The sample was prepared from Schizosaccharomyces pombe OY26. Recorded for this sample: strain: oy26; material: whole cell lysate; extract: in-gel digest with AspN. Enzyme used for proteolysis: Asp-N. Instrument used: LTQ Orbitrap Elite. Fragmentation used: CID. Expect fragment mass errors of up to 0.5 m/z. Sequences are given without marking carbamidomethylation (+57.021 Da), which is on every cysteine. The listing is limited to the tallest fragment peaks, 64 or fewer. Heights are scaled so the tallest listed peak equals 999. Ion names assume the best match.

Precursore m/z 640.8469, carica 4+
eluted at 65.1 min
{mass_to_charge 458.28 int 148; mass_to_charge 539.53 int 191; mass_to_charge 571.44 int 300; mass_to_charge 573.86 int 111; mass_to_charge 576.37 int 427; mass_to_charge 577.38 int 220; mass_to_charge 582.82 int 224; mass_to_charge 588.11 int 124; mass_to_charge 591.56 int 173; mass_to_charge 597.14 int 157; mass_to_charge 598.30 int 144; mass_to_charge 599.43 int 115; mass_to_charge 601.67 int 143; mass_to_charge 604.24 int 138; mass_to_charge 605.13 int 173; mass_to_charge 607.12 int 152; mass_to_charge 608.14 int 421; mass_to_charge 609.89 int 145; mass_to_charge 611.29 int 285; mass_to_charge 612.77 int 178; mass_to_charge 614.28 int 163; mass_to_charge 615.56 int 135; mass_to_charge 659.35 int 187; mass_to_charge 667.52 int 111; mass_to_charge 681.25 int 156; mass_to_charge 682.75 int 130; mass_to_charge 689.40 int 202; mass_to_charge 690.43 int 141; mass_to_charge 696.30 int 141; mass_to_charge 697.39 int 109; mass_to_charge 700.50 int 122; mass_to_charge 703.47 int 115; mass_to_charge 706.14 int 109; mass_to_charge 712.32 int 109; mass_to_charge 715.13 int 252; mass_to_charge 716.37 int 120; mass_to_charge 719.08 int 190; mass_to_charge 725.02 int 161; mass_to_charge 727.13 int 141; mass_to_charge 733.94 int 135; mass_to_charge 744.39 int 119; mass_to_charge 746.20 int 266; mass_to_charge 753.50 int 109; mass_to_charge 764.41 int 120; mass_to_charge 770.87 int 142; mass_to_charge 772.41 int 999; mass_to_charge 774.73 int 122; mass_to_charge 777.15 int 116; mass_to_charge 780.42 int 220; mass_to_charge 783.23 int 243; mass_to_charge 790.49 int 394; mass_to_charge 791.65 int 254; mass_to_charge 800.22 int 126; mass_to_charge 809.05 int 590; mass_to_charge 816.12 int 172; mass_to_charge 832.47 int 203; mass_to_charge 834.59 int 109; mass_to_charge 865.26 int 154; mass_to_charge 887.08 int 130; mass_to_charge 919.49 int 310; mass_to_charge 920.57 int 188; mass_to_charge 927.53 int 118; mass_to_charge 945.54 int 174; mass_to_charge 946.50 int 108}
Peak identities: 576.37 is y4 | 790.49 is y6 | 919.49 is y7 | 571.44 is b5 | 791.65 is y6+i | 715.13 is b13²⁺ | 832.47 is b7 | 689.40 is y5 | 920.57 is y7+i | 945.54 is b8 | 458.28 is b4 | 927.53 is b8-H2O or b17-H2O²⁺ | 667.52 is y11²⁺ | 946.50 is b8+i
Putative peptide: RTSIICTIGPKSNNVETLCKLR
Probability correct: 90%
Also possible: none
Mods: only the fixed ones
Calculated mass: 2559.3625 Da
Protein match: Pyruvate kinase (pyk1, Q10208)
Protein positions: 27-48
Organism: Schizosaccharomyces pombe
Observed mass: 2559.358 Da
Residues the ladder does not order: R1-I4, C6-T7, G9-K11, S12-N13, N14-V15, C19-R22